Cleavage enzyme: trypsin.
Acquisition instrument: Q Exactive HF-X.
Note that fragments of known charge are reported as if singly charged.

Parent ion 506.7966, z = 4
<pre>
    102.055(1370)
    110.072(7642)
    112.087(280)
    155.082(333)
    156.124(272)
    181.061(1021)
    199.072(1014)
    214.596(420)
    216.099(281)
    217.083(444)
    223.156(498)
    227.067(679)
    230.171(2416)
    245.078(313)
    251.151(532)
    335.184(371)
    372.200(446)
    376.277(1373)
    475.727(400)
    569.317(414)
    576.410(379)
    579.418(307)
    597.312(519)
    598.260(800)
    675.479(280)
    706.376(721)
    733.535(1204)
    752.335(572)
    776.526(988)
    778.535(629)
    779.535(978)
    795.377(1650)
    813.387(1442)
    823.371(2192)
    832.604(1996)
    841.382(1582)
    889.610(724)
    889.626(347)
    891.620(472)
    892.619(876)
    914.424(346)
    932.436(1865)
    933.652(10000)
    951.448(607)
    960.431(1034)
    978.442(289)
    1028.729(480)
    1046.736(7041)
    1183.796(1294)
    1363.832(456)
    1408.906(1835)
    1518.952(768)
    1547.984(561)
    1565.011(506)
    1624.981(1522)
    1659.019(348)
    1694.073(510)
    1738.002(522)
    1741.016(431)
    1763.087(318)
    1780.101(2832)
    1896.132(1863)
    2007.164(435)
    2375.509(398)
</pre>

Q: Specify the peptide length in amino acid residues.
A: It contains 14 residues.

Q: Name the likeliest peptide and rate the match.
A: EDSQRPGAHLTVK[+229.1629]K[+229.1629]
How sure: 0.99
Also possible: none in contention

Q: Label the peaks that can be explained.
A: y1 376.277; y2 733.535; y3 832.604; y4 933.652; y5 1046.736; y6 1183.796; y9 1408.906; y10 1565.011; y12 1780.101; b2 245.078; b8 841.382; b9 978.442; y5-H2O 1028.729; y10-NH3 1547.984; y12-NH3 1763.087; b2-H2O 227.067; b5-H2O 598.260; b7-H2O 752.335; b8-H2O 823.371; b9-H2O 960.431; a1 102.055; a2 217.083; a8 813.387; internal-PG 155.082; internal-SQ 216.099; internal-HL-CO 223.156; internal-HL 251.151; internal-SQR 372.200; immonium H 110.072; immonium R-NH3 112.087; tag ion 230.171

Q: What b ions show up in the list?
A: b2, b8 and b9.

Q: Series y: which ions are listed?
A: y1, y2, y3, y4, y5, y6, y9, y10 and y12.